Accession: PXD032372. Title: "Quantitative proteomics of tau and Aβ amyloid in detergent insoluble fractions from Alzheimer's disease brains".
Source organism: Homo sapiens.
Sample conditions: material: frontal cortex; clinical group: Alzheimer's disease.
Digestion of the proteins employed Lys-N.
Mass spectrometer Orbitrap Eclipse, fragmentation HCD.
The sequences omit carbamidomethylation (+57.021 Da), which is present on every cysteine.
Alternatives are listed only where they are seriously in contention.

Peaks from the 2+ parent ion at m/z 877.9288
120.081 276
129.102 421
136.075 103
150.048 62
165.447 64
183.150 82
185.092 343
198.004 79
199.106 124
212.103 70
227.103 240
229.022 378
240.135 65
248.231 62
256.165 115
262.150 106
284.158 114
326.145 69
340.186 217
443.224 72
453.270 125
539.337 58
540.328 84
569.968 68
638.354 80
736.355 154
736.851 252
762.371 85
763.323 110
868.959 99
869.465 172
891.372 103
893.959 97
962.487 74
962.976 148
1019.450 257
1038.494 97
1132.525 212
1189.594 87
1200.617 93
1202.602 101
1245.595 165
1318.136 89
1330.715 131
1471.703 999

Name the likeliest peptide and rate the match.
[Acetyl]-AAVPELLQQQEEDRS
Confidence in the match: 0.99

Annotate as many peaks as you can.
1471.703 (y12); 185.092 (b2); 1019.450 (y8); 736.851 (y12++ M+1); 340.186 (PEL internal); 1132.525 (y9); 1245.595 (y10); 736.355 (y12++); 453.270 (PELL internal); 256.165 (a3); 284.158 (b3); 763.323 (y6); 262.150 (y2); 891.372 (y7)

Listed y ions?
y2, y6, y7, y8, y9, y10 and y12.